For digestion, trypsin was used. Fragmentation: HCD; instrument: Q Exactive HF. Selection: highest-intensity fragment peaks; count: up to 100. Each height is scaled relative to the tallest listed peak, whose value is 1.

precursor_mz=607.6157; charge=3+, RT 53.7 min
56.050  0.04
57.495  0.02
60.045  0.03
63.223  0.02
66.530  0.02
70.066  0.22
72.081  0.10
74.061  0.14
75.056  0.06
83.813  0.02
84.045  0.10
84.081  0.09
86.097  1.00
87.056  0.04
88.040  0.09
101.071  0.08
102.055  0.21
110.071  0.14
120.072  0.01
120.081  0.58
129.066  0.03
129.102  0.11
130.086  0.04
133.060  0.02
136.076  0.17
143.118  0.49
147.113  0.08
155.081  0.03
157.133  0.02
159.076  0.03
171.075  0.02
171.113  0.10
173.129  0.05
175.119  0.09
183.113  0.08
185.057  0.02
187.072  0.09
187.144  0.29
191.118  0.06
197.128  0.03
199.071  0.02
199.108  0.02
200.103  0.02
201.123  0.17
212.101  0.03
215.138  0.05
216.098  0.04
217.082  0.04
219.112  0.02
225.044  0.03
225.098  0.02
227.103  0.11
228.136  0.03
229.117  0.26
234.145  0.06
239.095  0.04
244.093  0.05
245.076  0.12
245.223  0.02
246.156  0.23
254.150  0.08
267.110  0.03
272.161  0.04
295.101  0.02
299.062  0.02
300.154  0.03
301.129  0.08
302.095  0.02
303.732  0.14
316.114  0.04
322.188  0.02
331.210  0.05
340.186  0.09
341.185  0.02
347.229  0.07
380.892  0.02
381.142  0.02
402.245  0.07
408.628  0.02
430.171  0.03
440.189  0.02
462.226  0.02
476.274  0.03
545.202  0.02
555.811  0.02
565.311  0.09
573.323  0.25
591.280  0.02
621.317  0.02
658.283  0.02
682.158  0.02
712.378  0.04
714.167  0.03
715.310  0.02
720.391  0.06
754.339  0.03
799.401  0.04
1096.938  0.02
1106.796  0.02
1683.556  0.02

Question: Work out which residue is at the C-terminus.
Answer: Lysine (K)

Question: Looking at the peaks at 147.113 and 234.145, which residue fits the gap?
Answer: The gap equals 87.032 and corresponds to serine (S), which has a residue mass of 87.032.

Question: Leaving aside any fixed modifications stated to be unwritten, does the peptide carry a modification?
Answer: None.

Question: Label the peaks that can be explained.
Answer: y1 (147.113), y1²⁺ (74.061), y2 (234.145), y3 (347.229), y4 (476.274), y5 (573.323), y6 (720.391), b2 (301.129), b3 (430.171), b4 (545.202), b5 (658.283), b6 (715.310), y1-H2O (129.102), y1-NH3 (130.086), int GAD (244.093), int ADE (316.114), int PEL (340.186), imm(S) (60.045), imm(P) (70.066), imm(E-H2O) (84.045), imm(K-NH3) (84.081), imm(L/I) (86.097), imm(D) (88.040), imm(E) (102.055), imm(H) (110.071), imm(F) (120.081), imm(Y) (136.076)

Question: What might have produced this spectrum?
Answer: YHEDLGADEAFPELSK (almost certain)